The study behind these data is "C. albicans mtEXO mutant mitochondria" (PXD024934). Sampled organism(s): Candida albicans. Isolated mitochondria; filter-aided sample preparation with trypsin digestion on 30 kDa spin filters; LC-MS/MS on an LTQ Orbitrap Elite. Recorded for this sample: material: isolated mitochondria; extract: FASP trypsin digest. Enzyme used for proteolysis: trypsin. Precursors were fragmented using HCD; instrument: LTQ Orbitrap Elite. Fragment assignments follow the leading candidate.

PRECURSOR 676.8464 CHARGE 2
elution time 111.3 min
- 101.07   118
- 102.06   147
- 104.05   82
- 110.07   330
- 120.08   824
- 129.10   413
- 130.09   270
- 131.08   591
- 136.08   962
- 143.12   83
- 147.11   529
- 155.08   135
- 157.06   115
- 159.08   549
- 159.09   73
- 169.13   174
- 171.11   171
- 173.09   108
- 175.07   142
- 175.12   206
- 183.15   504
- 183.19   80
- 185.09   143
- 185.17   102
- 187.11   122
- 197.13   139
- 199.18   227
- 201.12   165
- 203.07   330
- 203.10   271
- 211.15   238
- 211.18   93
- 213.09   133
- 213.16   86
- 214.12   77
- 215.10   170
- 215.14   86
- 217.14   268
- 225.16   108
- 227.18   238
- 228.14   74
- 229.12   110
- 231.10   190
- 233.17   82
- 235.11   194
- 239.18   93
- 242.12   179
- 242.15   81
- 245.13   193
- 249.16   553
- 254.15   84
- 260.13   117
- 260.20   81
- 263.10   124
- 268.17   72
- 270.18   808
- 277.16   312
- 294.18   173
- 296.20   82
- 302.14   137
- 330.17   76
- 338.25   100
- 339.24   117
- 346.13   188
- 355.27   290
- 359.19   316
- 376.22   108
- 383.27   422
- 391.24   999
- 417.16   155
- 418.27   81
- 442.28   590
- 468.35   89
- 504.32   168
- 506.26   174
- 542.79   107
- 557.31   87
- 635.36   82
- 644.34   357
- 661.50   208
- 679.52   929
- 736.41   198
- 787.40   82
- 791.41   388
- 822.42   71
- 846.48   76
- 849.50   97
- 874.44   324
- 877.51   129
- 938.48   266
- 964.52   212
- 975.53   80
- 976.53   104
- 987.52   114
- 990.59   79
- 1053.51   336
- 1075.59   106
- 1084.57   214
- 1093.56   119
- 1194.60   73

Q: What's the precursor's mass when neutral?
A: Using (m/z − 1.00728) × 2, the mass is 1351.678 Da.

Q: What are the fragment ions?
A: 102.06 -> immonium E | 104.05 -> immonium M | 120.08 -> immonium F | 129.10 -> y1-H2O | 130.09 -> y1-NH3 | 131.08 -> a2 | 147.11 -> y1 | 159.08 -> b2 | 242.12 -> b3-H2O | 260.13 -> b3 | 277.16 -> y2-NH3 | 294.18 -> y2 | 302.14 -> int ATE | 330.17 -> int DLT | 346.13 -> int TED | 391.24 -> y3 | 417.16 -> int ATED | 504.32 -> y4 | 635.36 -> y5 | 736.41 -> y6 | 849.50 -> y7 | 964.52 -> y8 | 1093.56 -> y9

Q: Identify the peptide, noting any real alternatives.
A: SATEDLTMLPFK (0.99)

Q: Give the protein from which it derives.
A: 1-acyl-sn-glycerol-3-phosphate acyltransferase (SLC1, Q5AEL8), residues 164 to 175.